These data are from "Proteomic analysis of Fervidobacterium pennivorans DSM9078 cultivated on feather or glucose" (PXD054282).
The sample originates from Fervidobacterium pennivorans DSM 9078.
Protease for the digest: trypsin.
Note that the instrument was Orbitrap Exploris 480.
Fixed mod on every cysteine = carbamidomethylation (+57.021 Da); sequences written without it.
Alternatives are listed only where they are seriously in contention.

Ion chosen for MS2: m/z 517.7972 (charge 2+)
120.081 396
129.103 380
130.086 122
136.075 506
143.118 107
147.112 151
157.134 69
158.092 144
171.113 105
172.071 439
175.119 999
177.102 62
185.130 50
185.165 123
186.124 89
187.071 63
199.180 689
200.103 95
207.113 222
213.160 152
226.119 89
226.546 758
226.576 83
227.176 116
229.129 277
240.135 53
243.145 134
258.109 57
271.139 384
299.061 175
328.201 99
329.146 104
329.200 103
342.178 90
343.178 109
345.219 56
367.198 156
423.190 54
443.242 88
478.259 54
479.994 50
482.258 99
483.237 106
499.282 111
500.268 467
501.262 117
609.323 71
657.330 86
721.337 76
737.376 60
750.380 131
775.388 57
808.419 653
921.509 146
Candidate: IIAQEIGYK - confident, 99%
Modifications: none
Explained intensity: 31%
Bonds covered: 6 of 8
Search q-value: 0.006
Precursor neutral mass: 1033.580 Da
Peaks accounted for:
120.081 396 unknown
129.103 380 y1-H2O+
130.086 122 y1-NH3+
136.075 506 Imm-Y
143.118 107 unknown
147.112 151 y1+
157.134 69 unknown
158.092 144 unknown
171.113 105 unknown
172.071 439 unknown
175.119 999 unknown
177.102 62 unknown
185.130 50 unknown
185.165 123 unknown
186.124 89 unknown
187.071 63 unknown
199.180 689 a2+
200.103 95 unknown
207.113 222 unknown
213.160 152 unknown
226.119 89 unknown
226.546 758 unknown
226.576 83 unknown
227.176 116 b2+
229.129 277 unknown
240.135 53 unknown
243.145 134 unknown
258.109 57 unknown
271.139 384 unknown
299.061 175 unknown
328.201 99 unknown
329.146 104 int. AQE
329.200 103 unknown
342.178 90 unknown
343.178 109 unknown
345.219 56 unknown
367.198 156 y3+
423.190 54 unknown
443.242 88 unknown
478.259 54 unknown
479.994 50 unknown
482.258 99 unknown
483.237 106 unknown
499.282 111 unknown
500.268 467 unknown
501.262 117 unknown
609.323 71 y5+
657.330 86 unknown
721.337 76 unknown
737.376 60 y6+
750.380 131 unknown
775.388 57 unknown
808.419 653 y7+
921.509 146 y8+